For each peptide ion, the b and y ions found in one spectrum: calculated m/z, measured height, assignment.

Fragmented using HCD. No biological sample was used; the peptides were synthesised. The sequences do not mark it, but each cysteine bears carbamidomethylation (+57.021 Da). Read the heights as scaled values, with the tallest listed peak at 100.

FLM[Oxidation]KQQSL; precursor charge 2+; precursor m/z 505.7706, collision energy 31
132.102	39	y1
219.134	66	y2
261.160	57	b2
332.678	9	b5^2
347.193	6	y3
375.694	5	y6^2
396.707	6	b6^2
408.195	20	b3
432.236	22	y7^2
440.223	16	b7^2
475.251	11	y4
536.290	6	b4
603.346	50	y5
664.349	18	b5
750.381	100	y6
792.407	13	b6
863.466	19	y7
879.439	6	b7

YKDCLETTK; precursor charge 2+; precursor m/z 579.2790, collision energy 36
147.113	85	y1
248.160	52	y2
292.166	13	b2
349.208	72	y3
407.193	16	b3
478.251	37	y4
567.223	10	b4
591.335	21	y5
680.307	19	b5
751.365	51	y6
809.350	19	b6
866.392	100	y7
910.398	9	b7
1011.445	17	b8

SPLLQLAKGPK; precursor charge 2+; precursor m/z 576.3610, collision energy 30
147.113	12	y1
185.092	52	b2
244.166	13	y2
298.176	93	b3
301.187	43	y3
371.235	5	y7^2
411.260	35	b4
426.271	3	b8^2
427.777	12	y8^2
429.282	16	y4
454.782	1	b9^2
484.319	31	y9^2
500.319	33	y5
503.308	2	b10^2
532.845	92	y10^2
539.319	17	b5
613.403	48	y6
652.403	9	b6
723.440	14	b7
741.462	100	y7
851.535	4	b8
854.546	85	y8
908.556	5	b9
967.630	41	y9
1064.683	2	y10

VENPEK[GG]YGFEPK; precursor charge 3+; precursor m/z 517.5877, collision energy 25
147.113	2	y1
229.118	50	b2
244.166	36	y2
289.153	1	y5^2
343.161	20	b3
370.684	4	y6^2
373.208	5	y3
406.201	11	b6^2
440.214	2	b4
487.733	2	b7^2
491.753	12	y7^2
516.243	1	b8^2
520.277	10	y4
556.275	4	y8^2
569.257	10	b5
577.298	56	y5
604.801	100	y9^2
654.299	1	b10^2
661.822	73	y10^2
726.344	20	y11^2
740.361	52	y6
811.394	7	b6
982.499	8	y7
1111.542	3	y8
1208.595	4	y9

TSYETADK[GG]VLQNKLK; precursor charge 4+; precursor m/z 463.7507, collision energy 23
147.113	5	y1
189.087	35	b2
260.197	2	y2
315.700	1	y5^2
352.150	1	b3
362.233	5	y8^3
372.242	9	y6^2
388.292	2	y3
400.575	9	y9^3
421.777	11	y7^2
424.254	7	y10^3
457.937	11	y11^3
481.193	7	b4
500.951	5	y12^3
502.335	8	y4
505.725	1	b8^2
542.846	9	y8^2
555.305	100	y13^3
582.241	4	b5
584.316	39	y14^3
600.359	42	y9^2
630.393	9	y5
635.878	27	y10^2
653.278	2	b6
686.401	82	y11^2
743.477	5	y6
750.923	59	y12^2
832.454	2	y13^2